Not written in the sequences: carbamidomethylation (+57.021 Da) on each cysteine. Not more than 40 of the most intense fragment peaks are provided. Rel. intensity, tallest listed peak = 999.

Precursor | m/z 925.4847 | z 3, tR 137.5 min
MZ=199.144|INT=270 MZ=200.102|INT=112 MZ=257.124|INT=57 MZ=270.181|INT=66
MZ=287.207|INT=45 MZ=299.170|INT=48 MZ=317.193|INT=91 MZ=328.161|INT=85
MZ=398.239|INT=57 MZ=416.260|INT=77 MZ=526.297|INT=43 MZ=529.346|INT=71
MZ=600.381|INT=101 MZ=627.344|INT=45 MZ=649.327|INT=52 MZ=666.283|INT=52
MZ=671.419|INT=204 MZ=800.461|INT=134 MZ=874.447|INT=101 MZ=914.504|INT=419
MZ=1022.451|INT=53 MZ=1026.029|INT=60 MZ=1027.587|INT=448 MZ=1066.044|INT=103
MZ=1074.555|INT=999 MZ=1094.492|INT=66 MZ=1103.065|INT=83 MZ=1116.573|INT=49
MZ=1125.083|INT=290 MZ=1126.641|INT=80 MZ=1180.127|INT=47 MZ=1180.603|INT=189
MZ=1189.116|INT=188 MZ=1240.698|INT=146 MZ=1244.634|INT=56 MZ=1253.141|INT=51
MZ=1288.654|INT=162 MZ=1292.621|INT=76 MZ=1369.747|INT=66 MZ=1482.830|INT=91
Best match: VVAQQTPGFVGADLENVLNEAALVAAR with a sodium ion in place of a proton (+21.982 Da); the site is not settled
Estimated confidence: 90%
From protein: ATP-dependent zinc metalloprotease FtsH (ftsH, A0AAX1K1F0)
Protein's organism: Streptococcus mutans
Matched peaks:
b2	199.14
internal AQ	200.10
internal QQ	257.12
b3	270.18
internal VAQ	299.17
y3	317.19
internal AQQ	328.16
b4	398.24
y4	416.26
b5	526.30
y5	529.35
y6	600.38
b6	627.34
y7	671.42
y8	800.46
y17(2+)	874.45
y9	914.50
y20(2+)	1026.03
y10	1027.59
y21-17(2+)	1066.04
y21(2+)	1074.56
y22-17(2+)	1116.57
y22(2+)	1125.08
y23-17(2+)	1180.60
y23(2+)	1189.12
y12	1240.70
y24-17(2+)	1244.63
y24(2+)	1253.14
y25(2+)	1288.65
b13	1292.62
y13	1369.75
y14	1482.83

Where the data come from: The sample originates from Streptococcus mutans serotype C. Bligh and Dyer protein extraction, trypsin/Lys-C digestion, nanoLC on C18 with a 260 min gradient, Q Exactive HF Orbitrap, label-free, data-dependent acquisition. Sample details: material: cytoplasmic membrane; medium: Terleckyj defined medium; genotype: wild type. Digestion enzyme: trypsin. Analysis was carried out on Q Exactive HF.